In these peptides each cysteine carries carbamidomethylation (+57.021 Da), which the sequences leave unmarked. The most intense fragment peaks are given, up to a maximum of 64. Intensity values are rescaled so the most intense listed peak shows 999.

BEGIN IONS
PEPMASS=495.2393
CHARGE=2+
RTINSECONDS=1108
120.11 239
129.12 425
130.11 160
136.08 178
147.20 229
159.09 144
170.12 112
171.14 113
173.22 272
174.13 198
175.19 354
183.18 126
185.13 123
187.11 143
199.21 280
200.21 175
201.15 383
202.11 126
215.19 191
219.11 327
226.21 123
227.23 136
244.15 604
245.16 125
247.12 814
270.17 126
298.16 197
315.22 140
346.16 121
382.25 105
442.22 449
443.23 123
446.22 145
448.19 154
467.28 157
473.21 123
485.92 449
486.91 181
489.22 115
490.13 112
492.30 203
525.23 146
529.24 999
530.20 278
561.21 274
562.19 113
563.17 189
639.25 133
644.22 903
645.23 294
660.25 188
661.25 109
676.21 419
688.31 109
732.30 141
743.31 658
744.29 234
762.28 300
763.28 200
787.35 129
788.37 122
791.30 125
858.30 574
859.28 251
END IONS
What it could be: {"MDVDSPLGR": "very high, 99%"}
Bond coverage: 6 of 8
Peak labels: [(529.24, "y5"), (644.22, "y6"), (247.12, "b2"), (743.31, "y7"), (858.30, "y8"), (485.92, "prec-18^2+"), (442.22, "y4"), (175.19, "y1"), (219.11, "a2"), (530.20, "y5 13C"), (859.28, "y8 13C"), (744.29, "y7 13C"), (443.23, "y4 13C"), (346.16, "b3")]

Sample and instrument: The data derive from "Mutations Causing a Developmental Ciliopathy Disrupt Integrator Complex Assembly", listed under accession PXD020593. Species in the dataset: Drosophila melanogaster and Homo sapiens. Recorded for this sample: strain: S2. Protein cleavage by trypsin. Which instrument? Orbitrap Fusion. Low-resolution MS/MS; allow 0.5 m/z on fragment masses.